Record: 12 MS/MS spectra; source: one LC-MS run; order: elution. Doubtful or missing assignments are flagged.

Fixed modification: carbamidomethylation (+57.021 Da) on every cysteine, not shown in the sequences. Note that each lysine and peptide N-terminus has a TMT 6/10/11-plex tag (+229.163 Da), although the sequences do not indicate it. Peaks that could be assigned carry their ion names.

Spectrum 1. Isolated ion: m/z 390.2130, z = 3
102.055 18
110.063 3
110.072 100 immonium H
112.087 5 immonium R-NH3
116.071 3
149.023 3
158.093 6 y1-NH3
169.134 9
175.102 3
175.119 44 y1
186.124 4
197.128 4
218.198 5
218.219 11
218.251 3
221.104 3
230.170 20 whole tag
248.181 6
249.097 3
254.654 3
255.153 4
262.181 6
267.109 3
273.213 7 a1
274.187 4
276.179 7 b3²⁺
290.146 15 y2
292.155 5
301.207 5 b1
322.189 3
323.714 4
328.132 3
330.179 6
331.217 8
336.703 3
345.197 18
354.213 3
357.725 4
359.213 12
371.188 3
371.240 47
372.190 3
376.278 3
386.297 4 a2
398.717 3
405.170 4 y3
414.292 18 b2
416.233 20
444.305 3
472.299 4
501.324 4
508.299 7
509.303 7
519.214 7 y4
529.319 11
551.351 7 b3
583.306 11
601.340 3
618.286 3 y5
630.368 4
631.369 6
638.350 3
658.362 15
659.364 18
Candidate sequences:
1) ALHVNN(deam)DR - 0.90
2) ALHVN(deam)NDR - 0.10
Too few site-determining ions to place the modification firmly.
Mods: deamidation on N6
Theoretical neutral mass: 1167.6199 Da
Error: -2.4 ppm
Bond coverage: 7 of 7
Protein match: Pre-mRNA-processing-splicing factor 8 (Prpf8, G3V6H2)
Order not shown by the fragments: none

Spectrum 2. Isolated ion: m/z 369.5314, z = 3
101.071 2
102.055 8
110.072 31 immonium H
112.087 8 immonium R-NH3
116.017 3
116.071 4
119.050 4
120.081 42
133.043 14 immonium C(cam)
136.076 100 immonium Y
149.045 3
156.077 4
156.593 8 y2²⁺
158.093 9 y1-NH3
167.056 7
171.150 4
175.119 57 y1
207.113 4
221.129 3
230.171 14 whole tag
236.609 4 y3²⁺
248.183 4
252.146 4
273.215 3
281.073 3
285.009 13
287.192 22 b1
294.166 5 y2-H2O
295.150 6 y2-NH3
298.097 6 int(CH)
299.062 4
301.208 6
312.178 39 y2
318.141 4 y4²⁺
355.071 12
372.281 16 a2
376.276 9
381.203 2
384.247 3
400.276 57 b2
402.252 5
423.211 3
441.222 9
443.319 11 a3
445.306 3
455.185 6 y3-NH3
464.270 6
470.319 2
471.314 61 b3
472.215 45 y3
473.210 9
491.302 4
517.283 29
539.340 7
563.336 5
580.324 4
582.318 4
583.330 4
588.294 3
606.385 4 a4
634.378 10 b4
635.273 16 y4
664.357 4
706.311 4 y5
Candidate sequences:
1) GLAYCHR with an M+1 precursor - 0.99
Mods: only the fixed ones
Theoretical neutral mass: 1104.5701 Da
Bond coverage: 6 of 6
Order not shown by the fragments: none

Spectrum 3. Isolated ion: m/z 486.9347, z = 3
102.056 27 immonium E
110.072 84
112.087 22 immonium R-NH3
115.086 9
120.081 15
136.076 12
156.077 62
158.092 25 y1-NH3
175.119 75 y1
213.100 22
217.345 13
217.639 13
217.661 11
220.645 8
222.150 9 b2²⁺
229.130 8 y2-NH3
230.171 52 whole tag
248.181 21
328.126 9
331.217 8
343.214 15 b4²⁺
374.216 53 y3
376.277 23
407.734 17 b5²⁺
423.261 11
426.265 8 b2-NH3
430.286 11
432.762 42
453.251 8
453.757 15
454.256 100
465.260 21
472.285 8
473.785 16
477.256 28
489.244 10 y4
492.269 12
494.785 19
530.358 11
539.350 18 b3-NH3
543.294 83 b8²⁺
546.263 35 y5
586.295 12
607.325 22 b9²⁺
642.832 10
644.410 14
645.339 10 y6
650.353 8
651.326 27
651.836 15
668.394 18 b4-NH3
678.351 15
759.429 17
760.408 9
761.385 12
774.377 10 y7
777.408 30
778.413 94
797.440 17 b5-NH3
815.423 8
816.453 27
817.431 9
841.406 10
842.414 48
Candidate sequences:
1) GRLEEVGN(deam)QAR - 0.99
Mods: deamidation on N8
Theoretical neutral mass: 1457.7789 Da
Error: +2.3 ppm
Bond coverage: 8 of 10
Order not shown by the fragments: G1-R2, L3-E4

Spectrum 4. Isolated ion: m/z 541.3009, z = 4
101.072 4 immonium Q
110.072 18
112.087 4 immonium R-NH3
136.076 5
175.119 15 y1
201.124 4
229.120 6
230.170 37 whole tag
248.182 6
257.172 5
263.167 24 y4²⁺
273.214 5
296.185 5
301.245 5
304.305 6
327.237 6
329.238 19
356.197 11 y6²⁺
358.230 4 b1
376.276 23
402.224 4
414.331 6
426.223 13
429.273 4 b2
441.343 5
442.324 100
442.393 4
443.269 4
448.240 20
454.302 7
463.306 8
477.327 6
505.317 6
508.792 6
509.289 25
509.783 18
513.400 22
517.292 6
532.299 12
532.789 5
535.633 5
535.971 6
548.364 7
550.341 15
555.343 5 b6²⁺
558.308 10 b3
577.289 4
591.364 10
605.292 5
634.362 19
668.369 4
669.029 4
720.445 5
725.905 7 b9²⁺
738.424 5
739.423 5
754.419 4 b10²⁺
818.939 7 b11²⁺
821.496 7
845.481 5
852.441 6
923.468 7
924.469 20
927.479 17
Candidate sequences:
1) QAEPPKPEDGEPPRR with an M+1 precursor - 0.65
2) none of these - 0.35

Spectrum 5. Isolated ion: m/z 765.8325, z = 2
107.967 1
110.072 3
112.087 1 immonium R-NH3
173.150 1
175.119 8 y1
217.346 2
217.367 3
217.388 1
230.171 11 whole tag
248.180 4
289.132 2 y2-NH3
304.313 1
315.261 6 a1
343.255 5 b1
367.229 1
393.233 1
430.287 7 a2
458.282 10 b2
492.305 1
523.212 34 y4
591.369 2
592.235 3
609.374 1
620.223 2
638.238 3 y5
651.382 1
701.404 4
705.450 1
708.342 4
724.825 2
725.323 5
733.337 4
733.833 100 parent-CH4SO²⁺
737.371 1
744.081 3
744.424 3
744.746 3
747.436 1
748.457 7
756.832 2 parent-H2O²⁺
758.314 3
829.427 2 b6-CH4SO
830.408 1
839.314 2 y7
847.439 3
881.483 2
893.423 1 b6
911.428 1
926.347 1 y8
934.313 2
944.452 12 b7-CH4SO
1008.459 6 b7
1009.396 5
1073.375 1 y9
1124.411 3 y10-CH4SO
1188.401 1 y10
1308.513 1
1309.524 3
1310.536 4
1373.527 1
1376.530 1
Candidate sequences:
1) IDM(ox)SSNN(deam)GCMR - 0.99
Mods: oxidation on M3 and deamidation on N7
Theoretical neutral mass: 1529.6475 Da
Error: +1.9 ppm
Bond coverage: 7 of 10
Order not shown by the fragments: S5-N6, G8-M10

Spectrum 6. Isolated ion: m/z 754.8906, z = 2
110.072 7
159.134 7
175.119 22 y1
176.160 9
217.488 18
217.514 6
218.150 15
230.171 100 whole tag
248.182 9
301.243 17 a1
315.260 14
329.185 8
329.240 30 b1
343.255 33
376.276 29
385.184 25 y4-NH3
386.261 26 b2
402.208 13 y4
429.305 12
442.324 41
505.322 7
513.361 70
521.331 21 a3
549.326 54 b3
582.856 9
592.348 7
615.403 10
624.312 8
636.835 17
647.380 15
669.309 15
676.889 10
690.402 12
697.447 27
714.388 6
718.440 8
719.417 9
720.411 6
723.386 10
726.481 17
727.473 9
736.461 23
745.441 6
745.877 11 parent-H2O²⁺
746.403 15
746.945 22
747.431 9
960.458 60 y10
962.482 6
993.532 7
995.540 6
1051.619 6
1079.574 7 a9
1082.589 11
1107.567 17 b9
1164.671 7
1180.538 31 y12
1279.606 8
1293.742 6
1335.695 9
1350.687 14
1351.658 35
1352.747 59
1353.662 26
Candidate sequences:
1) VGYP(ox)GPSGFP(ox)GGR - 0.35
2) none of these - 0.65

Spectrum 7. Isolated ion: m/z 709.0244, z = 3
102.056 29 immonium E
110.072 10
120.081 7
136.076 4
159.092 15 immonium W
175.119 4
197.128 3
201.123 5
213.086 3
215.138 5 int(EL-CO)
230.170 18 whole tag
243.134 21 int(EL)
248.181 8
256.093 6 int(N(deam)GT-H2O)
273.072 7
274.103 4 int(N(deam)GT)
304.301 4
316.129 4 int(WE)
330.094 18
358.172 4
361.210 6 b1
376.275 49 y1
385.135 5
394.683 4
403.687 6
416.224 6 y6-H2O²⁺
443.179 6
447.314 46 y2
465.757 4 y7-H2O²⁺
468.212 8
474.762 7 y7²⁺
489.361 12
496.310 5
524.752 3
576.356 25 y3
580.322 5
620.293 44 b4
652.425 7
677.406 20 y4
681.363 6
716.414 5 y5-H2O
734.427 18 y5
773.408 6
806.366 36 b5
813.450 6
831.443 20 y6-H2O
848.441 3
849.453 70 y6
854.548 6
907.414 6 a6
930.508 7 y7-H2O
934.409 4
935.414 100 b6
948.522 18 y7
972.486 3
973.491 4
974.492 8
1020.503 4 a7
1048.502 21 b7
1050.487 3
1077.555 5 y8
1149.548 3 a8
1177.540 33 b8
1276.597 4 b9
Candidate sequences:
1) MSGDWELEVN(deam)GTEAK - 0.99
Mods: deamidation on N10
Theoretical neutral mass: 2124.0451 Da
Error: +3.0 ppm
Bond coverage: 12 of 14
Protein match: Complement component 1 Q subcomponent-binding protein, mitochondrial (C1qbp, O35796)
Order not shown by the fragments: S2-D4

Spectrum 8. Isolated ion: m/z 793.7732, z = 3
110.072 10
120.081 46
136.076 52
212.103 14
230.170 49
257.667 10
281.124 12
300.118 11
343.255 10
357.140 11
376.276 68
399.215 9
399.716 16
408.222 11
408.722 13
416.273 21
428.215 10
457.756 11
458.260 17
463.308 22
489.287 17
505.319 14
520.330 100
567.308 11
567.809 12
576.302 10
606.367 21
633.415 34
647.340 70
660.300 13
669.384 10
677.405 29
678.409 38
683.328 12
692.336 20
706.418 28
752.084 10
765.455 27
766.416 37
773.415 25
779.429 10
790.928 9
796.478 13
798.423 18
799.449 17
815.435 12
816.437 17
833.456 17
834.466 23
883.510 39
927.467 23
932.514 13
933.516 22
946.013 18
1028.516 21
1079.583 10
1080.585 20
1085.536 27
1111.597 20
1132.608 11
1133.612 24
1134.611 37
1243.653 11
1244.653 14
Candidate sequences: none found

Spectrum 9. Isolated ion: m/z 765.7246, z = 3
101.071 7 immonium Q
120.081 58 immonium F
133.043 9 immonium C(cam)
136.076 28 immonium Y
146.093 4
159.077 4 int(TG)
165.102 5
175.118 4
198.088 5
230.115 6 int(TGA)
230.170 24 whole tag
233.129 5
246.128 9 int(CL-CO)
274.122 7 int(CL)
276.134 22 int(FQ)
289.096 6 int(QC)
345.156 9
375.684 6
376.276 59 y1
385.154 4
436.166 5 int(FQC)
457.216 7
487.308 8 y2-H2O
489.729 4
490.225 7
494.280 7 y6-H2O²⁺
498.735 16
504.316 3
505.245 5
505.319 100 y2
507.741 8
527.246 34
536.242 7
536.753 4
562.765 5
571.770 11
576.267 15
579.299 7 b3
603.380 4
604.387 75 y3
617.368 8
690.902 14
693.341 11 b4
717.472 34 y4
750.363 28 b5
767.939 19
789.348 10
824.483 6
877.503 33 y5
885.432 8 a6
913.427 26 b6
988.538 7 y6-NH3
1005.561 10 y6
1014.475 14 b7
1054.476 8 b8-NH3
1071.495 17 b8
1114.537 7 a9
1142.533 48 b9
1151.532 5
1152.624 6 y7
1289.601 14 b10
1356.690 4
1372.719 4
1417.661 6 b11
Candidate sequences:
1) EGYNGYTGAFQCLVEK with an M+1 precursor - 0.99
Mods: only the fixed ones
Theoretical neutral mass: 2293.1455 Da
Bond coverage: 13 of 15
Order not shown by the fragments: E1-Y3

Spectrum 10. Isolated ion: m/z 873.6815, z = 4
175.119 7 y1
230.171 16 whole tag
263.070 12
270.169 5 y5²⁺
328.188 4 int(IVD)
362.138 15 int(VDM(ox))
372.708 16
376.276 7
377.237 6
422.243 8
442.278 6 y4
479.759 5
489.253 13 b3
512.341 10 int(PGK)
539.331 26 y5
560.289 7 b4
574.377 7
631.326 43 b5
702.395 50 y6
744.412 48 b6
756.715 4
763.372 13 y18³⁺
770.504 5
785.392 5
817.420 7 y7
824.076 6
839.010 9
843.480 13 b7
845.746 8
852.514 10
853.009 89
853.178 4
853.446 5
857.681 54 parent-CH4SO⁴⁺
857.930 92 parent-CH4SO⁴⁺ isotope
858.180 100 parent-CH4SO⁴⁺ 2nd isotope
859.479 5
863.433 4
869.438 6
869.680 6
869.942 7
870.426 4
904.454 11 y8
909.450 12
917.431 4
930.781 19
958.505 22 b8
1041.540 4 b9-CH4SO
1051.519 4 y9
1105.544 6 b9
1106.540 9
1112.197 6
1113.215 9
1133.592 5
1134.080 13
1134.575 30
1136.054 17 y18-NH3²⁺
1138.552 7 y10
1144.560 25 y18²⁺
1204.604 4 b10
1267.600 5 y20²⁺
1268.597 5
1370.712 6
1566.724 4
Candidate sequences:
1) SGDAAIVDM(ox)VPGKPMCVESFSDYPPLGR and a sodium ion in place of a proton (+21.982 Da), position not fixed by the fragments - 0.90

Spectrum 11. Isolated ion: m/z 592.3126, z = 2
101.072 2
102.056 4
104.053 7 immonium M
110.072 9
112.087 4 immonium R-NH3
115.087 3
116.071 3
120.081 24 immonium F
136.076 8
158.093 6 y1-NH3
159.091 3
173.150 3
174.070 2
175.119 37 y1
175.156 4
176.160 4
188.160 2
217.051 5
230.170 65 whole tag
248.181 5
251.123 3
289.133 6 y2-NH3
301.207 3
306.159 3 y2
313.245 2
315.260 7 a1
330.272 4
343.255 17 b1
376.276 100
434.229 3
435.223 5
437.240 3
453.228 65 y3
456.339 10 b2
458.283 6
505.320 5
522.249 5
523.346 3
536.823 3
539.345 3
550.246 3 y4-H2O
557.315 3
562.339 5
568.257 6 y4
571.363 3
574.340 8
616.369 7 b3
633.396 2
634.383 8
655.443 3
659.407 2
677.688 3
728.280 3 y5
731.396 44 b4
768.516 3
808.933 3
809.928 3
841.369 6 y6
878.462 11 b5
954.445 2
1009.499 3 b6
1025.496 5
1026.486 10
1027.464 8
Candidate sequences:
1) LLCN(deam)FMR - 0.99
Mods: deamidation on N4
Theoretical neutral mass: 1182.6092 Da
Error: +1.2 ppm
Bond coverage: 6 of 6
Protein match: Proteasome subunit alpha type-1 (Psma1, P18420)
Order not shown by the fragments: none

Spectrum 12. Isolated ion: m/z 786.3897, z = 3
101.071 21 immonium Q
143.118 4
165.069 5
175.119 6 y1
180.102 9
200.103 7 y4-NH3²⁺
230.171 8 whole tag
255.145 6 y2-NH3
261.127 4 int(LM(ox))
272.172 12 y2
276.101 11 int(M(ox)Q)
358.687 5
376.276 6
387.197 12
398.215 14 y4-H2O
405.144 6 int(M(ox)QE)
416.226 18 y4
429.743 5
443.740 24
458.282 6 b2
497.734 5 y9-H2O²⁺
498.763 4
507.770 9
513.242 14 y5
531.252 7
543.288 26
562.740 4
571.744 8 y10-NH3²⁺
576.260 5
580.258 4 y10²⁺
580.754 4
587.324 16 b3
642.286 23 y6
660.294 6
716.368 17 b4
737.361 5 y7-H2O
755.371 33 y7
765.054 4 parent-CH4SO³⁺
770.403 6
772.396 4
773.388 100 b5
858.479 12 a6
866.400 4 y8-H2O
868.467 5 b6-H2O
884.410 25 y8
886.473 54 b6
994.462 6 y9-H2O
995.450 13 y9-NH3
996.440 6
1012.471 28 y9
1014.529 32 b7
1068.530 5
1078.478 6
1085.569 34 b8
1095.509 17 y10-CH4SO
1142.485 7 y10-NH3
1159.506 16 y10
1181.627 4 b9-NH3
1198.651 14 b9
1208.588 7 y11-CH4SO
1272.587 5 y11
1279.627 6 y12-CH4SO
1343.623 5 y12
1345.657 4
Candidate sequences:
1) DLEEGIQALM(ox)QELED(-h2o)GSPR - 0.45
2) DLEEGIQALM(ox)QELE(-h2o)DGSPR - 0.20
3) DLEEGIQALM(ox)QELEDGS(-h2o)PR - 0.20
4) none of these - 0.15
Too few site-determining ions to place the modification firmly.
Protein match: Somatotropin (Gh1, P01244)

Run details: Taxon: Rattus norvegicus. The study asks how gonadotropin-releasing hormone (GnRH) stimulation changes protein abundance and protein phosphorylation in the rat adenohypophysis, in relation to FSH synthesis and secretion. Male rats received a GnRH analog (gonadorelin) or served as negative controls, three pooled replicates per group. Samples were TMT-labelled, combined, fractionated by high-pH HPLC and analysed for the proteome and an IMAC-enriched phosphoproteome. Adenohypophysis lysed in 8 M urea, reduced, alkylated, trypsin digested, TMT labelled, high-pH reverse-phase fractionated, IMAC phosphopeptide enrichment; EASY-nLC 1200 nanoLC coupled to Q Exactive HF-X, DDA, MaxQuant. Experimental condition: material: adenohypophysis; multiplexed conditions: negative control and GnRH (gonadorelin) treated. The digesting enzyme was trypsin. These are HCD spectra.